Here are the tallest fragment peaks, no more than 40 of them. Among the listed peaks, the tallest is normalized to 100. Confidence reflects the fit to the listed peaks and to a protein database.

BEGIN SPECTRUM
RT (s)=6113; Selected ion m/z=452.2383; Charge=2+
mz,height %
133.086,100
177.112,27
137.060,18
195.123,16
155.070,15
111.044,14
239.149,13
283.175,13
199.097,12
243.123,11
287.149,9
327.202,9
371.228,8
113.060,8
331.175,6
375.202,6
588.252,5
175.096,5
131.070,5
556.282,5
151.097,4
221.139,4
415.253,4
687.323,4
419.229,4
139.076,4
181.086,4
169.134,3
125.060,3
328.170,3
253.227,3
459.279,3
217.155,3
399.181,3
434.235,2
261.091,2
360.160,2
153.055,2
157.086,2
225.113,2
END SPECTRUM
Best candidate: MEVPVMVV
Chance of being right: 0.90
Lower-ranked matches: n/a
PTMs: none | Chemical formula: C40H70N8O11S2 | Precursor error: +1.7 ppm | Share of listed intensity explained: 4% | Cleavages seen: 4 of 7 | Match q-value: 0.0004 | Observed mass: 902.462 Da | Order not fixed by the main ion series: M1-E2, P4-V5
Fragment ions: 556.282 [b5], 687.323 [b6], 217.155 [y2], 261.091 [b2], 360.160 [b3]

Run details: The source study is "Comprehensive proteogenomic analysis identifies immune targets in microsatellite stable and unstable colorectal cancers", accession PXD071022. Sample organism: Homo sapiens. Experimental condition: material: primary tumor tissue (large intestine); clinical group: mucinous adenocarcinoma; extract: HLA class I peptides (W6/32 immunoprecipitation). Protease digestion: not performed. MS instrument: Orbitrap Ascend.